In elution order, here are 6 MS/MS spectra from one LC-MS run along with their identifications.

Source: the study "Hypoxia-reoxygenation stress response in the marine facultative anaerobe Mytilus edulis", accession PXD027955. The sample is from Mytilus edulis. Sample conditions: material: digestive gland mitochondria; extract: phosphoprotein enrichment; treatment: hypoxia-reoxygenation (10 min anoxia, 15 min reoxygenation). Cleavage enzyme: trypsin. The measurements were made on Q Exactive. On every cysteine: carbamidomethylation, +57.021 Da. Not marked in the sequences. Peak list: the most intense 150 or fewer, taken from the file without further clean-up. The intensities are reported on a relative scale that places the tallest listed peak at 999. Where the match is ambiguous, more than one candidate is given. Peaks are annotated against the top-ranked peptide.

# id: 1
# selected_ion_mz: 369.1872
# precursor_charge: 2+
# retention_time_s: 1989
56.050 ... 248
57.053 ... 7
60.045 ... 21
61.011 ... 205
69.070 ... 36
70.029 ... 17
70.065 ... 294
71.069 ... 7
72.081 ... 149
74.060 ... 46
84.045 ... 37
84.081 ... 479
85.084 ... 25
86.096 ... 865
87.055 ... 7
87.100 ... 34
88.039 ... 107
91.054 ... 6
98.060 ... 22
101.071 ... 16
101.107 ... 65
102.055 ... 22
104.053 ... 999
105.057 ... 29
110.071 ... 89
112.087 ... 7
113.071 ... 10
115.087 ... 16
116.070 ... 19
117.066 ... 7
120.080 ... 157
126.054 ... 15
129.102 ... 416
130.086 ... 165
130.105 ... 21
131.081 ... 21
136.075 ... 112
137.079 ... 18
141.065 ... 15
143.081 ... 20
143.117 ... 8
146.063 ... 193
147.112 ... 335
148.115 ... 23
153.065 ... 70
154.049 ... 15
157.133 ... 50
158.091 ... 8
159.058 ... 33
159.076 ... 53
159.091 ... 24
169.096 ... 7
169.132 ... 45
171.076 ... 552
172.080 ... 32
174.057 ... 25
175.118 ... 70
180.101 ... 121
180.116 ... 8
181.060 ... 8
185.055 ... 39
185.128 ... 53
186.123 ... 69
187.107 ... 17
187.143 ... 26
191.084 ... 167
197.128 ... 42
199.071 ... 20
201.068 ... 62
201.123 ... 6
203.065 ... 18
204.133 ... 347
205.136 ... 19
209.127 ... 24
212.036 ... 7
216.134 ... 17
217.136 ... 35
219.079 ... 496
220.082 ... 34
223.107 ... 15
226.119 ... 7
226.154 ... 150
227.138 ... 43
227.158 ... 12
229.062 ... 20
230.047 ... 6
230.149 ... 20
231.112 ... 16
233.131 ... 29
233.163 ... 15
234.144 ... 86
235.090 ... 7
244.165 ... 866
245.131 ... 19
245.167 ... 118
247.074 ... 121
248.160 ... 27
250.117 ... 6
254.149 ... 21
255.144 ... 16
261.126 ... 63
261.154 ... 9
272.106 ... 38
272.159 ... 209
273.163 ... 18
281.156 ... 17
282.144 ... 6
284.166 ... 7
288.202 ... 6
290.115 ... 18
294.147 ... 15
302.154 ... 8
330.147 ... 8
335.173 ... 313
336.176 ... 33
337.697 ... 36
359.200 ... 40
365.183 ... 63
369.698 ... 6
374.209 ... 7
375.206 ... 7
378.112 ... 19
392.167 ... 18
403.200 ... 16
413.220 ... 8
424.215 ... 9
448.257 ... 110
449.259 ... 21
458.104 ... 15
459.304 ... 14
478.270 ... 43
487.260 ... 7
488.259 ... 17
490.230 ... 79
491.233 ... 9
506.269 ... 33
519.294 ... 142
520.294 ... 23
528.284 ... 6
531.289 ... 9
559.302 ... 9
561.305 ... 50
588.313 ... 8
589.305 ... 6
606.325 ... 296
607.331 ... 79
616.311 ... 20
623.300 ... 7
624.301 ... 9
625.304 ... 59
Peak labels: 147.112 -> y1 +K, 204.133 -> y2 +G, 335.173 -> y3 +M, 448.257 -> y4 +L, 519.294 -> y5 +A, 606.325 -> y6 +S, 219.079 -> b2 +MS, 290.115 -> b3 +A, 403.200 -> b4 +L, 129.102 -> y1-H2O, 130.086 -> y1-NH3, 186.123 -> y2-H2O, 187.107 -> y2-NH3, 588.313 -> y6-H2O, 201.068 -> b2-H2O, 272.106 -> b3-H2O, 191.084 -> a2, 375.206 -> a4, 131.081 -> internal-SA-CO, 141.065 -> internal-SA-H2O, 157.133 -> internal-AL-CO, 159.076 -> internal-SA, 185.128 -> internal-AL, 217.136 -> internal-LM-CO, 245.131 -> internal-LM, 254.149 -> internal-SAL-H2O, 272.159 -> internal-SAL, 302.154 -> internal-LMG, 60.045 -> Imm-S, 84.081 -> Imm-K-NH3, 86.096 -> Imm-L/I, 101.107 -> Imm-K, 104.053 -> Imm-M, 85.084 -> Imm-K-NH3 isotope, 87.100 -> Imm-L/I isotope, 105.057 -> Imm-M isotope, 130.105 -> y1-H2O isotope, 148.115 -> y1 isotope, 205.136 -> y2 isotope, 220.082 -> b2 isotope, 273.163 -> internal-SAL isotope, 336.176 -> y3 isotope, 449.259 -> y4 isotope, 520.294 -> y5 isotope, 607.331 -> y6 isotope
Assignment: MSALMGK
How sure: very strong
Mods: none
Elemental formula: C30H56N8O9S2
Monoisotopic mass: 736.3612 Da
From protein: Uncharacterized protein (MEDL_47423, A0A8S3TU63)

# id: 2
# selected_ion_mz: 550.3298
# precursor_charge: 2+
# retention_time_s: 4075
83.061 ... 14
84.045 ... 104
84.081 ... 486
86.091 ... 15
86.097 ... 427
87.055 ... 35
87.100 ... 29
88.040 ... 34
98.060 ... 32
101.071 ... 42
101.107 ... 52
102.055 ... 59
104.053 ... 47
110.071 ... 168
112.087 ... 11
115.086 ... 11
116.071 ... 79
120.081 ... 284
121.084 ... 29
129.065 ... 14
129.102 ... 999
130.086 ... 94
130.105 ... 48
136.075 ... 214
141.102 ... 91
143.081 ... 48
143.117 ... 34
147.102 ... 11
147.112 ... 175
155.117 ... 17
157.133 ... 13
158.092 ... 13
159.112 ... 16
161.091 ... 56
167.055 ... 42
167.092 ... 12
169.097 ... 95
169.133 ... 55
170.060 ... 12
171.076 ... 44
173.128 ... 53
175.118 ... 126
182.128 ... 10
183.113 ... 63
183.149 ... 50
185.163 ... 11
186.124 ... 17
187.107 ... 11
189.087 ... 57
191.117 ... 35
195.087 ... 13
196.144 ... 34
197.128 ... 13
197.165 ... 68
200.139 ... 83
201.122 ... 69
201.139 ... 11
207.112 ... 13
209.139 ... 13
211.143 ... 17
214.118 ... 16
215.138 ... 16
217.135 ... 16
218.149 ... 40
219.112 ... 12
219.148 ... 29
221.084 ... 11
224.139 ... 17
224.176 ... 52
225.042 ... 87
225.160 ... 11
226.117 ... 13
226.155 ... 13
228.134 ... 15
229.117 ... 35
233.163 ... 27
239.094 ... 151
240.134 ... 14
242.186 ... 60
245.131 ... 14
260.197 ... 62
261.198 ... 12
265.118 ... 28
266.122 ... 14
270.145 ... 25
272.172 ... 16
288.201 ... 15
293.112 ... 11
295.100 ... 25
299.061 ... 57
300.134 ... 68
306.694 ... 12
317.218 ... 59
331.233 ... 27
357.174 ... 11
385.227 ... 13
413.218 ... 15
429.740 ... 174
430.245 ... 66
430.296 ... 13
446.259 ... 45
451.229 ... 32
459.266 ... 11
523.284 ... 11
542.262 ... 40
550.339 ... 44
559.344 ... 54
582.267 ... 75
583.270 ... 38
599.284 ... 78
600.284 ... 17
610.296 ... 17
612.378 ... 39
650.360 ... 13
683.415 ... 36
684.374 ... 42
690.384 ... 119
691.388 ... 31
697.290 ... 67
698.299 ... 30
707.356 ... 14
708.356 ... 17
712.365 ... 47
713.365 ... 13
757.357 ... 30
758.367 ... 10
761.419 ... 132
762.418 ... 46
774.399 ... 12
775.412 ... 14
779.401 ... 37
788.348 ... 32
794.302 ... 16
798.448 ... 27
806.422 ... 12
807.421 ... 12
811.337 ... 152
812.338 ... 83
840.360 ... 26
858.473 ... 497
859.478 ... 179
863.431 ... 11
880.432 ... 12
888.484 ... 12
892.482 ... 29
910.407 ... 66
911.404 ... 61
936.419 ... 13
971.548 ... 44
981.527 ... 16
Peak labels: 147.112 -> y1 +K, 260.197 -> y2 +I, 317.218 -> y3 +G, 446.259 -> y4 +E, 559.344 -> y5 +L, 690.384 -> y6 +M, 761.419 -> y7 +A, 858.473 -> y8 +P, 429.740 -> y8 2+, 971.548 -> y9 +L, 242.186 -> b2 +KL, 129.102 -> y1-H2O, 130.086 -> y1-NH3, 224.176 -> b2-H2O, 225.160 -> b2-NH3, 101.107 -> a1, 300.134 -> internal-PAM, 413.218 -> internal-LPAM, 542.262 -> internal-PAMLE, 599.284 -> internal-PAMLEG, 84.045 -> Imm-E-H2O, 84.081 -> Imm-K-NH3, 86.097 -> Imm-L/I, 102.055 -> Imm-E, 104.053 -> Imm-M, 87.100 -> Imm-L/I isotope, 130.105 -> y1-H2O isotope, 261.198 -> y2 isotope, 430.245 -> y8 2+ isotope, 600.284 -> internal-PAMLEG isotope, 691.388 -> y6 isotope, 762.418 -> y7 isotope, 859.478 -> y8 isotope
Assignment: KLPAMLEGIK
How sure: very strong
Mods: none
Elemental formula: C50H90N12O13S
Monoisotopic mass: 1098.6471 Da

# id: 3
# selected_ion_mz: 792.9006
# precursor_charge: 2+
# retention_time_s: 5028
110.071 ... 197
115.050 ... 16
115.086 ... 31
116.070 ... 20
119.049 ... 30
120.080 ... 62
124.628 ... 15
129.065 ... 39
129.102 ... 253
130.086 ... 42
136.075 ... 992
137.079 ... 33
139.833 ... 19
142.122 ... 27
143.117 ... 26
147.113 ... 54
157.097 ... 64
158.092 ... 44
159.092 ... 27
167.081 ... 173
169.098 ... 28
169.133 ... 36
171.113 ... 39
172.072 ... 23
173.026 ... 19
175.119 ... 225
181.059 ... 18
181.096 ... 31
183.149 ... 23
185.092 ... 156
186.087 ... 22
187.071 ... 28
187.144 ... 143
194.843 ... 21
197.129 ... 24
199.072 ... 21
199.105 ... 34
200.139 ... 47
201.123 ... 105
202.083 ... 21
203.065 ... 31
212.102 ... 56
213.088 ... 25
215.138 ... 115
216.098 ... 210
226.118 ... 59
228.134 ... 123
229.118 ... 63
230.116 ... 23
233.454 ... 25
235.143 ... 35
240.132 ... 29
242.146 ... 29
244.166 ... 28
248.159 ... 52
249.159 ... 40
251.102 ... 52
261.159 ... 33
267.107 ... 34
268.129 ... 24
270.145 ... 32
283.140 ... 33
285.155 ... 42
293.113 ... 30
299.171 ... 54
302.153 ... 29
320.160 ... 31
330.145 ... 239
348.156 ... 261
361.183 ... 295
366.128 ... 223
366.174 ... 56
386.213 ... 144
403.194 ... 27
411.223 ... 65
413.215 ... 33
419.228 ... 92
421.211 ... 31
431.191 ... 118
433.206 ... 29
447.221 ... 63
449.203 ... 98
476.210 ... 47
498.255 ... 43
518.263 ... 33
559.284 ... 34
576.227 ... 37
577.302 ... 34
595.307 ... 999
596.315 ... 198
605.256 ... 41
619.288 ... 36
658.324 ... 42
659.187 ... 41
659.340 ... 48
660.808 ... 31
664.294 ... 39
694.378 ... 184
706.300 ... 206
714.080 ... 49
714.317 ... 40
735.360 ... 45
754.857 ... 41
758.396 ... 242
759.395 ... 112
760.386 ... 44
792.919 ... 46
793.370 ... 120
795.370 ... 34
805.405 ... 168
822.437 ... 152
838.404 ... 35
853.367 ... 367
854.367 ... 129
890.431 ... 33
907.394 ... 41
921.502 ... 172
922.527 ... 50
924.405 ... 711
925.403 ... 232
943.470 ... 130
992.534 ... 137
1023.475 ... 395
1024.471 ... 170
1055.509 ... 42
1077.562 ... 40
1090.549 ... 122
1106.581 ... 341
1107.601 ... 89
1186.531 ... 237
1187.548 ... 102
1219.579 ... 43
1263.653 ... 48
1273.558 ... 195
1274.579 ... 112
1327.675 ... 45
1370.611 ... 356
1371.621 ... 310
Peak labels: 147.113 -> y1 +K, 248.159 -> y2 +T, 411.223 -> y3 +Y, 498.255 -> y4 +S, 595.307 -> y5 +P, 694.378 -> y6 +V, 822.437 -> y7 +Q, 921.502 -> y8 +V, 992.534 -> y9 +A, 1106.581 -> y10 +N, 203.065 -> b2 +SD, 366.128 -> b3 +Y, 664.294 -> b6 +INA, 129.102 -> y1-H2O, 130.086 -> y1-NH3, 577.302 -> y5-H2O, 805.405 -> y7-NH3, 576.227 -> b5-NH3, 285.155 -> internal-NAV, 299.171 -> internal-INA, 330.145 -> internal-PSY-H2O, 348.156 -> internal-PSY, 413.215 -> internal-NAVQ, 447.221 -> internal-VPSY, 449.203 -> internal-PSYT, 136.075 -> Imm-Y, 137.079 -> Imm-Y isotope, 596.315 -> y5 isotope
Assignment: SDYINAVQVPSYTK
How sure: very strong
Mods: none
Elemental formula: C71H109N17O24
Monoisotopic mass: 1583.7831 Da

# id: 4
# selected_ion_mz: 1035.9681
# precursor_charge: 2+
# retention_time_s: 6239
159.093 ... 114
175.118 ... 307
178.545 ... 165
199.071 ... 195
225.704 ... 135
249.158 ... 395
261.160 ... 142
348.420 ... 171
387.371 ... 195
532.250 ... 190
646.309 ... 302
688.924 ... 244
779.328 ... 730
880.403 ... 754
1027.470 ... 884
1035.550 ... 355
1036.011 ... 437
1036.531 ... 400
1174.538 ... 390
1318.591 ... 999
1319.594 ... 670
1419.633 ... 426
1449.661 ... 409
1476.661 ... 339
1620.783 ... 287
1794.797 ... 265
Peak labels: 175.118 -> y1 +R, 646.309 -> y5, 880.403 -> y7 +AY, 1027.470 -> y8 +F, 1174.538 -> y9 +F, 1318.591 -> y11 +GS, 1419.633 -> y12 +T, 1476.661 -> y13 +G, 249.158 -> a2, 159.093 -> Imm-W, 1319.594 -> y11 isotope
Assignment: LYSSGSGTGSFFAYNGWNR
How sure: very strong
Mods: none
Elemental formula: C94H127N25O29
Monoisotopic mass: 2069.9232 Da
From protein: DnaJ homolog subfamily C member 10 (MEDL_29677, A0A8S3S284)

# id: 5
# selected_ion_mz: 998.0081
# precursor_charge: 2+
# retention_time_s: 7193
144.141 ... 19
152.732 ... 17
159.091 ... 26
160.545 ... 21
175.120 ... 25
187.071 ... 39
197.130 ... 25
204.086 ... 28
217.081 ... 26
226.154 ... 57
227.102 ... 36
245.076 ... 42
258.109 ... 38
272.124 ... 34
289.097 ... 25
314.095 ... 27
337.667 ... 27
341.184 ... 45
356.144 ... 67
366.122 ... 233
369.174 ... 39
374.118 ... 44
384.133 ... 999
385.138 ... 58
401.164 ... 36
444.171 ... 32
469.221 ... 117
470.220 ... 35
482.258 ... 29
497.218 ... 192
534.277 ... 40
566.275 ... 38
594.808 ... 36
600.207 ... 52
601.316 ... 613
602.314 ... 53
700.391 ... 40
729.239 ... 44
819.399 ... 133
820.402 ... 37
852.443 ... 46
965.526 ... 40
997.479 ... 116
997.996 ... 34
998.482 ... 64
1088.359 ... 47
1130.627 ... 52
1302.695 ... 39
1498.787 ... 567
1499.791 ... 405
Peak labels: 534.277 -> y4, 819.399 -> y7 +GDI, 1130.627 -> y10 +LVV, 1302.695 -> y12 +GD, 1498.787 -> y14 +PV, 384.133 -> b3 +DMH, 497.218 -> b4 +I, 366.122 -> b3-H2O, 356.144 -> a3, 469.221 -> a4, 197.130 -> internal-PV, 272.124 -> internal-VGD, 289.097 -> internal-CQ, 369.174 -> internal-PVGD, 482.258 -> internal-PVGDL, 385.138 -> b3 isotope, 470.220 -> a4 isotope, 820.402 -> y7 isotope, 1499.791 -> y14 isotope
Assignment: DMHIPVGDLVVGDICQVK
How sure: strong
Mods: only the fixed ones
Elemental formula: C86H143N23O27S2
Monoisotopic mass: 1993.9965 Da
From protein: Calcium-transporting ATPase (MEDL_42042, A0A8S3TCB2)

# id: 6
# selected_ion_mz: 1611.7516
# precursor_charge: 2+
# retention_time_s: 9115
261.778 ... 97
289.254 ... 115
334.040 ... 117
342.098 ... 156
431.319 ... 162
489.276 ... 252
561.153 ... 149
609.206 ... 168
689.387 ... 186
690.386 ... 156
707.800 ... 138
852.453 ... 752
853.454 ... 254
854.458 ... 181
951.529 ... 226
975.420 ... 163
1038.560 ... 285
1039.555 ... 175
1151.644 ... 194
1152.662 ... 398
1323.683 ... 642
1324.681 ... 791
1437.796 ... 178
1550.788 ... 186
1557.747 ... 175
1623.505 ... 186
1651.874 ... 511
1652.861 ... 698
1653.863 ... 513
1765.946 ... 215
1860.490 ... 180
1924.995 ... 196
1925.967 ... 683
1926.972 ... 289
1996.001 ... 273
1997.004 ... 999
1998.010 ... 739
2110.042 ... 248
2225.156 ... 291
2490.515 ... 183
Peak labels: 489.276 -> y4, 689.387 -> y6 +TV, 852.453 -> y7 +Y, 951.529 -> y8 +V, 1038.560 -> y9 +S, 1151.644 -> y10 +L, 1323.683 -> y12 +GD, 1550.788 -> y14 +NL, 1651.874 -> y15 +T, 1924.995 -> y17 +CL, 1996.001 -> y18 +A, 609.206 -> b5, 690.386 -> y6 isotope, 853.454 -> y7 isotope, 854.458 -> y7 2nd isotope, 1039.555 -> y9 isotope, 1324.681 -> y12 isotope
Assignment: SDENYNEFDIACLTNLGDLSVYTVNSLR
How sure: strong
Mods: only the fixed ones
Elemental formula: C138H212N36O51S
Monoisotopic mass: 3221.4823 Da